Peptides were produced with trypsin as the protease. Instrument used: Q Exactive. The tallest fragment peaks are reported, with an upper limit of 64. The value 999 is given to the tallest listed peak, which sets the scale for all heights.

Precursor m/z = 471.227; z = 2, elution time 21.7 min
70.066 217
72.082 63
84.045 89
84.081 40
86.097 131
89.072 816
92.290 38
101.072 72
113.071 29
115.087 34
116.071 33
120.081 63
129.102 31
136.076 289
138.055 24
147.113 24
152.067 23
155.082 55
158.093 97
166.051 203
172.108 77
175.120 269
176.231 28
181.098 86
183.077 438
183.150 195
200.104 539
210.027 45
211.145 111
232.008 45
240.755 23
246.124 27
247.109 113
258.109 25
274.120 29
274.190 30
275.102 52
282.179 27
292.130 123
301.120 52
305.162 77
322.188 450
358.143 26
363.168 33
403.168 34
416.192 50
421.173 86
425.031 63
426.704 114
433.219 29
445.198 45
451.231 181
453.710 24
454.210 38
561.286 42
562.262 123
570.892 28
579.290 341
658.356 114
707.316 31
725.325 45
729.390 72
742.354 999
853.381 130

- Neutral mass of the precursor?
  940.439 Da. Working: subtract the proton mass 1.00728 from the m/z, then multiply by 2.

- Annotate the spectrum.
  175.120 y(1), 322.188 y(2), 451.231 y(3), 579.290 y(4), 742.354 y(5), 200.104 b(2), 363.168 b(3), 158.093 y(1)-17, 305.162 y(2)-17, 433.219 y(3)-18, 562.262 y(4)-17, 725.325 y(5)-17, 853.381 y(6)-17, 426.704 y(6)-18^2+, 183.077 b(2)-17, 172.108 a(2), 258.109 int. QE, 292.130 int. QY, 421.173 int. YQE, 84.045 immonium E-18, 101.072 immonium Q, 120.081 immonium F, 136.076 immonium Y

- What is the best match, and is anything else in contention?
  AQYQEFR - almost certain, 99%

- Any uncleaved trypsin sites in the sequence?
  No, none.

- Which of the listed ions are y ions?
  y1, y2, y3, y4 and y5.

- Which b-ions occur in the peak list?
  b2 and b3.

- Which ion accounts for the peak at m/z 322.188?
  The ion observed at m/z 322.188 is y(2). It represents the last 2 residues (FR), charge 1+.